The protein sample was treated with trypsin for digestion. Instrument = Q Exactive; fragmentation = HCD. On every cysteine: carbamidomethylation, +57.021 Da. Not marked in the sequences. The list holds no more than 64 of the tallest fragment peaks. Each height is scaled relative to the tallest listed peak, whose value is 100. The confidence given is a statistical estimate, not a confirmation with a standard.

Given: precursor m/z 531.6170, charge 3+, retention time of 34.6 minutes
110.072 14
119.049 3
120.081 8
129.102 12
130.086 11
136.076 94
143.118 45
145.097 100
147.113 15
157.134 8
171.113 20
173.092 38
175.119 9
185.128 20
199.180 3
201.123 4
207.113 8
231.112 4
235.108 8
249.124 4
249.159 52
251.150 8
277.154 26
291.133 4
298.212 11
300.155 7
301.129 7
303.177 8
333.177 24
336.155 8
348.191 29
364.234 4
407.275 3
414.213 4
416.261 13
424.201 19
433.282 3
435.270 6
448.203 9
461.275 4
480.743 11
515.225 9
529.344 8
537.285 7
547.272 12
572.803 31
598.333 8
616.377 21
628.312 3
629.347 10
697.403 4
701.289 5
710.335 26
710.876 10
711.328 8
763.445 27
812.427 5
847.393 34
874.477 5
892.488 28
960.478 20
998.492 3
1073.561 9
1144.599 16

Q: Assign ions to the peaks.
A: 147.113 (y1); 333.177 (y3); 448.203 (y4); 547.272 (y5); 710.335 (y6); 847.393 (y7); 424.201 (y7²⁺); 960.478 (y8); 480.743 (y8²⁺); 1073.561 (y9); 537.285 (y9²⁺); 1144.599 (y10); 572.803 (y10²⁺); 629.347 (y11²⁺); 710.876 (y12²⁺); 173.092 (b2); 336.155 (b3); 129.102 (y1-H2O); 130.086 (y1-NH3); 145.097 (a2); 157.134 (internal IA-CO); 185.128 (internal IA); 207.113 (internal AY-CO); 235.108 (internal AY); 249.159 (internal YI-CO); 251.150 (internal LH); 277.154 (internal YI); 298.212 (internal IAL); 301.129 (internal HY); 348.191 (internal AYI); 364.234 (internal LLH); 414.213 (internal LHY); 435.270 (internal ALLH); 461.275 (internal YIAL); 515.225 (internal HYVD); 110.072 (immonium H); 136.076 (immonium Y)

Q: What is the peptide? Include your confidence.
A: TAYIALLHYVDGEK (very high, 99%)

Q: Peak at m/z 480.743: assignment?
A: At m/z 480.743 the ion is y8²⁺, which denotes the last 8 residues (LHYVDGEK), charge 2+.

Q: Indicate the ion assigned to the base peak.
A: m/z 145.097, ion a2, the first 2 residues (TA), charge 1+, minus CO.

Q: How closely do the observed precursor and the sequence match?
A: Theoretical m/z 531.6155; mass error +2.9 ppm.

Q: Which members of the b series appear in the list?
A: b2 and b3.